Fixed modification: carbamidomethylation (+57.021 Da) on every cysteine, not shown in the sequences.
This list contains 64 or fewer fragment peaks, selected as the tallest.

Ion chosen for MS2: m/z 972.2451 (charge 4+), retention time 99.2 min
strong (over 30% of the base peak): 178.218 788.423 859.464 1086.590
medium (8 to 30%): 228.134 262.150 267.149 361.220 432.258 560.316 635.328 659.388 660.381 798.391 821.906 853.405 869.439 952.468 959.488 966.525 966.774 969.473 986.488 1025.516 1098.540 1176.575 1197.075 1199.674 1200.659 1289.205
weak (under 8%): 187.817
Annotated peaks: 228.134 -> internal QV | 262.150 -> y2 | 267.149 -> a2 | 361.220 -> y3 | 432.258 -> y4 | 560.316 -> y5 | 635.328 -> b6-18 | 659.388 -> y6 | 788.423 -> y7 | 853.405 -> b8 | 859.464 -> y8 | 952.468 -> b9 | 969.473 -> b17^2 | 1086.590 -> y10 | 1098.540 -> b19^2 | 1197.075 -> b21-18^2 | 1199.674 -> y11
Peptide candidates:
1. FFTGSLAEVEK[GG]SNSQVVEEQSYLLNIAEVQAVSR | probable
Formula: C170H269N45O59
Precursor mass error: +2.1 ppm
Backbone bonds with an ion: 13 of 33
Protein match: E3 ubiquitin-protein ligase TRIM32 (TRIM32, Q13049)
Taxon: Homo sapiens
Order not shown by the fragments: F1-E8, E10-V17, Q20-L23, N25-I26, S33-R34

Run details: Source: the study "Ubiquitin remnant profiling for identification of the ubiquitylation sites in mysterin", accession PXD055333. The sample derives from Homo sapiens. Conditions of this sample: strain: HEK293T; material: cells; genotype: mysterin wild type overexpression; extract: K-ε-GG ubiquitin remnant peptide enrichment. Digestion protease: trypsin. Fragment spectra were generated by HCD and measured on Orbitrap Fusion Lumos.